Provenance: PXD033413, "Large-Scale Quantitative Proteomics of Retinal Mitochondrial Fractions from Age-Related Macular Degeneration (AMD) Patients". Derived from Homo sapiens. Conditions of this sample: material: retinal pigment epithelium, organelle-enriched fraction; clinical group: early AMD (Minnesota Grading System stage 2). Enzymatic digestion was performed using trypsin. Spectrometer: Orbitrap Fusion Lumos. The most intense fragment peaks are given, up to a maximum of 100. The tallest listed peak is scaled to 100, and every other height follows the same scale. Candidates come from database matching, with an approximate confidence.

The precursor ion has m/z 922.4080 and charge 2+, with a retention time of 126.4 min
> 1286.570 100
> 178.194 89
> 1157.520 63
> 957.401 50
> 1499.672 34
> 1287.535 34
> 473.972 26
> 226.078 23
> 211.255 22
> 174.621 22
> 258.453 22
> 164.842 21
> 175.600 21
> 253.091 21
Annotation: y7 at 957.401, y9 at 1157.520, y10 at 1286.570, y12 at 1499.672
Suggested sequence: ESQNVESIFMC[Carbamidomethyl]LAC[Carbamidomethyl]R
Posterior probability: 90%
Mods: carbamidomethylation on C11 and carbamidomethylation on C14; Molecular formula: C75H122N22O26S3; Theoretical neutral mass: 1842.8063 Da; Mass error: -2.6 ppm; Intensity explained: 45%; Cleavages seen: 4 of 14; Source protein: Ras-related protein Rab-33A (RAB33A, Q14088); Species: Homo sapiens; Neutral mass: 1842.801 Da; Stretches of unproven order: E1-Q3, N4-V5, S7-I8, F9-R15